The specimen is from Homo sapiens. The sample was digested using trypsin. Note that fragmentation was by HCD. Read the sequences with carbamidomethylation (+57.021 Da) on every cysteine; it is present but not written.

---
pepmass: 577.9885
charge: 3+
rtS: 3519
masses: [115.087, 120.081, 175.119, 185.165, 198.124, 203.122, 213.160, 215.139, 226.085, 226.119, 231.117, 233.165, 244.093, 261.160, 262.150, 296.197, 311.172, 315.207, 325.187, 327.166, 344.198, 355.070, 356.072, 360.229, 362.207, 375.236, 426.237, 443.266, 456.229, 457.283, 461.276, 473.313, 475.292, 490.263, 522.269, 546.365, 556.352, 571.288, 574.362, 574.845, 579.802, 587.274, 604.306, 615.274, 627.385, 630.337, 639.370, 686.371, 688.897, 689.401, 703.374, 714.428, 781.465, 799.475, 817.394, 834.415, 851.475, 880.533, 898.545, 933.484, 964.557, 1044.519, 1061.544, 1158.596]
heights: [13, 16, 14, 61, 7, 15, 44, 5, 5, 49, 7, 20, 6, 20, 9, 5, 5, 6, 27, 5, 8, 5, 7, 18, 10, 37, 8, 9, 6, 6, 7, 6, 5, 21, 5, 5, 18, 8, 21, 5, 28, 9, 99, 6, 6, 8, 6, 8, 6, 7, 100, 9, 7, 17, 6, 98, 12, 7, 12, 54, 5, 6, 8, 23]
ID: VLFLTPQVMVNDLSR
Confidence in the match: confident
Chemical formula: C78H130N20O22S
Calculated monoisotopic mass: 1730.9389 Da
Share of listed intensity explained: 86%
Cleavages seen: 13 of 14
Observed mass: 1730.944 Da
Order not fixed by the main ion series: V1-L2
Interpreted peaks:
175.119: y1
262.150: y2
375.236: y3
490.263: y4
604.306: y5
703.374: y6
834.415: y7
933.484: y8
1061.544: y9
1158.596: y10
579.802: y10++
213.160: b2
360.229: b3
473.313: b4
574.362: b5
799.475: b7
898.545: b8
587.274: y5-NH3
817.394: y7-NH3
1044.519: y9-NH3
522.269: y9-H2O++
571.288: y10-NH3++
556.352: b5-H2O
781.465: b7-H2O
880.533: b8-H2O
185.165: a2
546.365: a5
198.124: internal PQ-CO
203.122: internal VM-CO
215.139: internal LT
226.119: internal PQ
231.117: internal VM
233.165: internal LF-CO
261.160: internal LF
325.187: internal PQV
327.166: internal TPQ
344.198: internal FLT-H2O
362.207: internal FLT
426.237: internal TPQV
456.229: internal PQVM
475.292: internal LFLT
120.081: immonium F